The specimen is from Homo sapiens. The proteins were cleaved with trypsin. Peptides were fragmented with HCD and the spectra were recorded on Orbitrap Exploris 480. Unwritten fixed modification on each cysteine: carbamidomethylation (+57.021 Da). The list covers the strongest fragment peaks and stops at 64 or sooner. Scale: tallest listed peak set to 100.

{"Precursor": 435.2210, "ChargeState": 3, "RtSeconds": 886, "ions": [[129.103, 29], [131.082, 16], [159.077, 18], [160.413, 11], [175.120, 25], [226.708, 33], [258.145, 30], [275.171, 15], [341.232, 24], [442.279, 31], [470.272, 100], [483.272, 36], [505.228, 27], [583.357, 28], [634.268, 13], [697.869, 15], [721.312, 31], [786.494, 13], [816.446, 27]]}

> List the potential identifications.
RIAELSEDDQK
Chance of being right: 99%
Other possibilities: none found

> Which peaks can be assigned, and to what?
y1-H2O 129.103
y2-NH3 258.145
y2 275.171
b3 341.232
a4 442.279
b4 470.272
y4 505.228
b5 583.357
y5 634.268

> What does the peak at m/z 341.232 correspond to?
m/z 341.232 is due to b3, that is, the first 3 residues (RIA), charge 1+.